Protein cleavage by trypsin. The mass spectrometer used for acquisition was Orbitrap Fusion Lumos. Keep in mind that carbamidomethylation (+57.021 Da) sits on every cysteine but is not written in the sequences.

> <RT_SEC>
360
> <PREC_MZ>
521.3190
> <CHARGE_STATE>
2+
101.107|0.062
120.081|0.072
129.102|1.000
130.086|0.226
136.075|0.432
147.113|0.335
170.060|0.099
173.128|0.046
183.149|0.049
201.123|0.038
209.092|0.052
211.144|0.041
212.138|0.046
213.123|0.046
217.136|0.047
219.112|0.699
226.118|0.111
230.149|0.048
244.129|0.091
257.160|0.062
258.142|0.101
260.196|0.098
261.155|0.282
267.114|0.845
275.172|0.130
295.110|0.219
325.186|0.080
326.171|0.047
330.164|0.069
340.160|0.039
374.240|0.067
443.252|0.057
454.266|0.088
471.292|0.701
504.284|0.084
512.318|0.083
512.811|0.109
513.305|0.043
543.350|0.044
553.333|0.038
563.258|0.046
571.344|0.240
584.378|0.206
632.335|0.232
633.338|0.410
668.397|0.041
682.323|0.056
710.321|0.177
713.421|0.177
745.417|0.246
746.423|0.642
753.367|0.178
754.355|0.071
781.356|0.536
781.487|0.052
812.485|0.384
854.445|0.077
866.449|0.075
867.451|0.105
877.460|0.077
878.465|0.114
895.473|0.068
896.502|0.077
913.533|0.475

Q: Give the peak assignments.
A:
ion	m/z
y1-H2O	129.102
y4	471.292
y8	913.533
y7	812.485
y1	147.113
y2	261.155
b5	571.344
y1-NH3	130.086
y5	584.378
y6	713.421
y2-NH3	244.129
y4-NH3	454.266
internal PLN	325.186
y8-NH3	896.502
internal TVE	330.164
y3	374.240
a1	101.107
internal TVEL	443.252
b7	781.487
b2	230.149
b2-NH3	213.123
b2-H2O	212.138
a5	543.350
b6	668.397
b5-H2O	553.333

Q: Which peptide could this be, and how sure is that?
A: KTVELPLNK (confidence 99%)

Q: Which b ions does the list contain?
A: b2, b5, b6 and b7.